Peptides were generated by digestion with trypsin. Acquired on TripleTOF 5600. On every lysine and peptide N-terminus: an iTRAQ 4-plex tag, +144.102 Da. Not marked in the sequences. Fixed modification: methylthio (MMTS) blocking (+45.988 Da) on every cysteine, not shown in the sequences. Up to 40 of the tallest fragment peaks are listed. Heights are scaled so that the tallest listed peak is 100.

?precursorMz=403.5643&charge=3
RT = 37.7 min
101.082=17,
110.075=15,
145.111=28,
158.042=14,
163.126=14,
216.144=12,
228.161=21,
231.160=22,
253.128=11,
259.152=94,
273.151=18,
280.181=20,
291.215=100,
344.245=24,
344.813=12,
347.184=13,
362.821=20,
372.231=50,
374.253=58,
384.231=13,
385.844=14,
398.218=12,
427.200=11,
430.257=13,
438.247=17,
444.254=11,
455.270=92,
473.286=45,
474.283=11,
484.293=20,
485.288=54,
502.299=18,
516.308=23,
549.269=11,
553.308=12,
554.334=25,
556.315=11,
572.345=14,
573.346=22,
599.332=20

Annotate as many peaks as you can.
  291.22 y1
  438.25 y2
  259.15 b1
  372.23 b2
  473.29 b3
  572.35 b4
  374.25 y2-CH4SO
  573.35 y4-CH4SO
  455.27 b3-H2O
  554.33 b4-H2O
  231.16 a1
  344.25 a2
  145.11 whole tag

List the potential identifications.
NITVAQM(+15.99)K
Reliability: 0.99
Not ruled out: none found

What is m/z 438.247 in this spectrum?
The identity of the m/z 438.247 peak is y2: the last 2 residues (MK), charge 1+.

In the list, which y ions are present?
y1 and y2.

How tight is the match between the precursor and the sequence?
Error in ppm: -10.5 (calculated m/z 403.5686).